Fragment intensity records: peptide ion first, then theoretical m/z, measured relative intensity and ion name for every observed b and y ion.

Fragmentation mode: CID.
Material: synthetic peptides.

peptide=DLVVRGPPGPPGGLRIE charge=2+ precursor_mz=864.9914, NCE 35
| 261.1445 | 1 | = y2
| 328.1867 | 2 | = b3
| 417.2456 | 1 | = y3
| 427.2551 | 1 | = b4
| 446.2560 | 1 | = b9^2
| 448.2534 | 1 | = y9^2
| 496.7798 | 1 | = y10^2
| 530.3297 | 1 | = y4
| 543.3087 | 1 | = b11^2
| 545.3062 | 3 | = y11^2
| 573.8170 | 1 | = y12^2
| 583.3562 | 8 | = b5
| 587.3511 | 2 | = y5
| 600.3302 | 1 | = b13^2
| 640.3777 | 4 | = b6
| 644.3726 | 1 | = y6
| 651.8675 | 2 | = y13^2
| 656.8723 | 1 | = b14^2
| 701.4017 | 2 | = y14^2
| 734.9228 | 23 | = b15^2
| 737.4304 | 1 | = b7
| 741.4254 | 2 | = y7
| 750.9359 | 4 | = y15^2
| 791.4648 | 12 | = b16^2
| 807.4779 | 100 | = y16^2
| 834.4832 | 4 | = b8
| 838.4781 | 5 | = y8
| 891.5047 | 4 | = b9
| 895.4996 | 2 | = y9
| 988.5574 | 2 | = b10
| 992.5524 | 4 | = y10
| 1085.6102 | 1 | = b11
| 1089.6051 | 10 | = y11
| 1142.6317 | 2 | = b12
| 1146.6266 | 22 | = y12
| 1199.6531 | 1 | = b13
| 1302.7277 | 1 | = y13
| 1312.7372 | 1 | = b14
| 1401.7961 | 1 | = y14
| 1468.8383 | 1 | = b15
| 1500.8645 | 1 | = y15

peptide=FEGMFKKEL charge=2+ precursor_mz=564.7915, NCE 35
| 259.1708 | 1 | = y4^2
| 261.1445 | 3 | = y2
| 277.1183 | 42 | = b2
| 332.7050 | 3 | = y5^2
| 334.1397 | 28 | = b3
| 389.2395 | 31 | = y3
| 398.2253 | 1 | = y6^2
| 426.7360 | 96 | = y7^2
| 434.7229 | 8 | = b7^2
| 465.1802 | 6 | = b4
| 491.2573 | 22 | = y8^2
| 499.2442 | 100 | = b8^2
| 517.3344 | 15 | = y4
| 612.2487 | 6 | = b5
| 664.4028 | 38 | = y5
| 740.3436 | 7 | = b6
| 795.4433 | 8 | = y6
| 852.4648 | 97 | = y7
| 868.4386 | 28 | = b7
| 981.5074 | 5 | = y8
| 997.4811 | 4 | = b8

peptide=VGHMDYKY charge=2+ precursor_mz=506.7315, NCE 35
| 157.0972 | 1 | = b2
| 182.0812 | 32 | = y1
| 213.1019 | 1 | = b4^2
| 294.1561 | 15 | = b3
| 310.1761 | 8 | = y2
| 352.1471 | 2 | = b6^2
| 360.1571 | 1 | = y5^2
| 416.1945 | 88 | = b7^2
| 425.1966 | 25 | = b4
| 428.6866 | 100 | = y6^2
| 457.1973 | 24 | = y7^2
| 473.2395 | 67 | = y3
| 540.2235 | 81 | = b5
| 588.2664 | 10 | = y4
| 703.2868 | 42 | = b6
| 719.3069 | 21 | = y5
| 831.3818 | 20 | = b7
| 856.3658 | 2 | = y6
| 913.3873 | 2 | = y7

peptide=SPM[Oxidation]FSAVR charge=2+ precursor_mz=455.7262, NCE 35
| 175.1190 | 9 | = y1
| 185.0921 | 9 | = b2
| 274.1874 | 6 | = y2
| 290.1661 | 1 | = y5^2
| 332.1275 | 36 | = b3
| 345.2245 | 15 | = y3
| 363.6838 | 58 | = y6^2
| 412.2102 | 100 | = y7^2
| 432.2565 | 46 | = y4
| 479.1959 | 9 | = b4
| 566.2279 | 4 | = b5
| 579.3250 | 60 | = y5
| 637.2650 | 2 | = b6
| 726.3604 | 40 | = y6
| 736.3334 | 5 | = b7
| 823.4131 | 1 | = y7

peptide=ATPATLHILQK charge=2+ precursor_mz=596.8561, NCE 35
| 173.0921 | 1 | = b2
| 270.1448 | 1 | = b3
| 275.1714 | 1 | = y2
| 341.1819 | 1 | = b4
| 376.2449 | 1 | = y6^2
| 388.2554 | 2 | = y3
| 403.2320 | 1 | = b8^2
| 426.7687 | 1 | = y7^2
| 442.2296 | 1 | = b5
| 462.2873 | 1 | = y8^2
| 501.3395 | 7 | = y4
| 510.8137 | 100 | = y9^2
| 523.8033 | 1 | = b10^2
| 555.3137 | 3 | = b6
| 561.3375 | 2 | = y10^2
| 638.3984 | 5 | = y5
| 692.3726 | 1 | = b7
| 751.4825 | 2 | = y6
| 805.4567 | 1 | = b8
| 852.5302 | 4 | = y7
| 918.5407 | 1 | = b9
| 923.5673 | 1 | = y8
| 1020.6201 | 4 | = y9
| 1046.5994 | 2 | = b10

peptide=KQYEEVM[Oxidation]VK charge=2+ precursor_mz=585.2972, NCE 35
| 246.1812 | 5 | = y2
| 257.1608 | 10 | = b2
| 275.1370 | 3 | = b4^2
| 311.1674 | 1 | = y5^2
| 393.2166 | 16 | = y3
| 420.2242 | 4 | = b3
| 457.2204 | 1 | = y7^2
| 462.7102 | 6 | = b7^2
| 492.2850 | 27 | = y4
| 512.2444 | 63 | = b8^2
| 521.2497 | 14 | = y8^2
| 549.2667 | 10 | = b4
| 621.3276 | 26 | = y5
| 678.3093 | 8 | = b5
| 750.3702 | 24 | = y6
| 777.3777 | 6 | = b6
| 913.4335 | 100 | = y7
| 924.4131 | 6 | = b7
| 1023.4816 | 30 | = b8
| 1041.4921 | 85 | = y8

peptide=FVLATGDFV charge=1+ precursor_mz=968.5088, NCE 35
| 360.2282 | 4 | = b3
| 380.1816 | 1 | = y3
| 431.2653 | 6 | = b4
| 437.2031 | 1 | = y4
| 532.3130 | 11 | = b5
| 538.2507 | 34 | = y5
| 589.3344 | 5 | = b6
| 609.2878 | 32 | = y6
| 704.3614 | 51 | = b7
| 722.3719 | 31 | = y7
| 821.4404 | 1 | = y8
| 851.4298 | 100 | = b8

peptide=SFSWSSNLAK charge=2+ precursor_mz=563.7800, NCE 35
| 218.1499 | 4 | = y2
| 235.1077 | 24 | = b2
| 266.6581 | 1 | = y5^2
| 310.1741 | 1 | = y6^2
| 322.1397 | 10 | = b3
| 331.2340 | 4 | = y3
| 403.2138 | 1 | = y7^2
| 445.2769 | 9 | = y4
| 446.7298 | 14 | = y8^2
| 508.2191 | 7 | = b4
| 520.2640 | 2 | = y9^2
| 532.3090 | 18 | = y5
| 595.2511 | 4 | = b5
| 619.3409 | 35 | = y6
| 682.2831 | 2 | = b6
| 796.3260 | 2 | = b7
| 805.4203 | 26 | = y7
| 892.4523 | 100 | = y8
| 909.4101 | 5 | = b8
| 980.4472 | 6 | = b9
| 1039.5208 | 1 | = y9

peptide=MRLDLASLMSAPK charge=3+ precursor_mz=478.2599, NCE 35
| 144.5781 | 1 | = b2^2
| 147.1128 | 1 | = y1
| 158.1050 | 1 | = y3^2
| 201.1201 | 5 | = b3^2
| 244.1656 | 17 | = y2
| 258.6336 | 1 | = b4^2
| 267.1412 | 5 | = y5^2
| 288.1489 | 1 | = b2
| 315.1756 | 21 | = b5^2
| 315.2027 | 21 | = y3
| 323.6833 | 13 | = y6^2
| 350.6942 | 41 | = b6^2
| 367.1993 | 42 | = y7^2
| 394.2102 | 26 | = b7^2
| 401.2329 | 3 | = b3
| 402.2347 | 55 | = y4
| 450.7522 | 68 | = b8^2
| 516.2599 | 45 | = b4
| 516.2725 | 45 | = b9^2
| 516.7733 | 45 | = y10^2
| 533.2752 | 100 | = y5
| 559.7885 | 28 | = b10^2
| 573.3154 | 3 | = y11^2
| 595.3070 | 22 | = b11^2
| 629.3439 | 13 | = b5
| 643.8334 | 45 | = b12^2
| 646.3593 | 16 | = y6
| 651.3659 | 1 | = y12^2
| 700.3810 | 30 | = b6
| 733.3913 | 33 | = y7
| 787.4131 | 15 | = b7
| 804.4284 | 1 | = y8
| 900.4971 | 11 | = b8
| 1031.5376 | 1 | = b9

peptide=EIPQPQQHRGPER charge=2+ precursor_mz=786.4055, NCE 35
| 340.1867 | 1 | = b3
| 401.2143 | 1 | = y3
| 440.2308 | 2 | = y7^2
| 458.2358 | 12 | = y4
| 468.2453 | 1 | = b4
| 552.7865 | 5 | = y9^2
| 557.7913 | 1 | = b9^2
| 614.3369 | 1 | = y5
| 616.8158 | 1 | = y10^2
| 665.3422 | 33 | = y11^2
| 693.3566 | 4 | = b6
| 699.3497 | 7 | = b12^2
| 721.8842 | 100 | = y12^2
| 751.3958 | 5 | = y6
| 879.4543 | 1 | = y7
| 1007.5129 | 2 | = y8
| 1104.5657 | 7 | = y9
| 1114.5752 | 8 | = b9
| 1171.5967 | 1 | = b10
| 1232.6243 | 1 | = y10
| 1268.6494 | 3 | = b11
| 1329.6770 | 1 | = y11
| 1397.6920 | 18 | = b12

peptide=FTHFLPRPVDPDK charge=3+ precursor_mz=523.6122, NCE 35
| 147.1128 | 1 | = y1
| 180.0999 | 1 | = y3^2
| 193.5948 | 1 | = b3^2
| 237.6134 | 1 | = y4^2
| 249.1234 | 4 | = b2
| 262.1397 | 2 | = y2
| 267.1290 | 1 | = b4^2
| 287.1476 | 1 | = y5^2
| 359.1925 | 98 | = y3
| 372.1974 | 1 | = b6^2
| 386.1823 | 8 | = b3
| 450.2480 | 4 | = b7^2
| 462.2509 | 5 | = y8^2
| 498.7743 | 2 | = b8^2
| 518.7929 | 1 | = y9^2
| 533.2507 | 4 | = b4
| 548.3085 | 1 | = b9^2
| 573.2878 | 1 | = y5
| 592.3271 | 23 | = y10^2
| 605.8220 | 100 | = b10^2
| 646.3348 | 10 | = b5
| 654.3484 | 3 | = b11^2
| 660.8566 | 30 | = y11^2
| 670.3406 | 7 | = y6
| 711.8619 | 15 | = b12^2
| 743.3875 | 1 | = b6
| 826.4418 | 4 | = y7
| 899.4886 | 2 | = b7
| 923.4945 | 1 | = y8
| 1036.5786 | 1 | = y9
| 1095.6099 | 1 | = b9
| 1183.6470 | 1 | = y10
| 1210.6367 | 1 | = b10

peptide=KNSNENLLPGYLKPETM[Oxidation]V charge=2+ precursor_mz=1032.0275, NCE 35
| 330.1772 | 1 | = b3
| 366.1693 | 2 | = y3
| 444.2201 | 1 | = b4
| 495.2119 | 1 | = y4
| 527.2679 | 1 | = y9^2
| 534.2776 | 1 | = b10^2
| 573.2627 | 2 | = b5
| 592.2647 | 26 | = y5
| 632.3363 | 1 | = y11^2
| 672.3513 | 3 | = b12^2
| 687.3057 | 2 | = b6
| 688.8784 | 1 | = y12^2
| 720.3597 | 10 | = y6
| 736.3988 | 1 | = b13^2
| 800.3897 | 7 | = b7
| 810.4211 | 1 | = y14^2
| 833.4437 | 6 | = y7
| 849.4465 | 3 | = b15^2
| 867.4426 | 1 | = y15^2
| 899.9703 | 2 | = b16^2
| 910.9586 | 1 | = y16^2
| 913.4738 | 71 | = b8
| 967.9800 | 2 | = y17^2
| 973.4880 | 4 | = b17^2
| 996.5070 | 3 | = y8
| 1010.5266 | 3 | = b9
| 1053.5286 | 3 | = y9
| 1067.5480 | 1 | = b10
| 1150.5813 | 100 | = y10
| 1230.6113 | 7 | = b11
| 1263.6653 | 14 | = y11
| 1343.6954 | 14 | = b12
| 1376.7494 | 2 | = y12
| 1471.7904 | 30 | = b13
| 1490.7924 | 3 | = y13
| 1568.8431 | 1 | = b14
| 1619.8350 | 1 | = y14
| 1697.8857 | 2 | = b15
| 1733.8778 | 1 | = y15
| 1798.9333 | 1 | = b16
| 1820.9099 | 2 | = y16
| 1934.9528 | 1 | = y17
| 1945.9688 | 1 | = b17